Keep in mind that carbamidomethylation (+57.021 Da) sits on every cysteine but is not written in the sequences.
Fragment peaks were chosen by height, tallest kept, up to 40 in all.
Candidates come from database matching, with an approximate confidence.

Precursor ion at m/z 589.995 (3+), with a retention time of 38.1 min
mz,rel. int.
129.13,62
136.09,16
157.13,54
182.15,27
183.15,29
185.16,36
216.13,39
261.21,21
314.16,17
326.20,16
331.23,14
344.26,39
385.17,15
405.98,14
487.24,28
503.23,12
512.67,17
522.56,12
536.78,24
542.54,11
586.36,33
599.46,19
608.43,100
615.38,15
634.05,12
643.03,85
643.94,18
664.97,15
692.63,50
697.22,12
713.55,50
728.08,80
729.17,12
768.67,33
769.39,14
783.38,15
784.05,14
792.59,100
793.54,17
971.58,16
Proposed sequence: ALEAVIVTQKPDGDRR, confident
PTMs: none; Formula: C75H130N24O25; Bond coverage: 9 of 15; Measured neutral mass: 1766.963 Da
Peak annotations: a2 or y1-H2O 157.13; b2 185.16; b3 314.16; y2 331.23; b4 385.17; y4 503.23; y9^2+ 536.78; y10^2+ 586.36; y11^2+ 643.03; y12^2+ 692.63; y13^2+ 728.08; y14^2+ 792.59; y8 971.58

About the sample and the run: The study's record names Rhizobium sp. Leaf68 and Sphingomonas sp. Leaf257. The enzyme used for digestion was trypsin. For these measurements the instrument was Orbitrap Fusion and fragmentation was done by HCD. Fragment masses are of low resolution, good to about 0.5 m/z.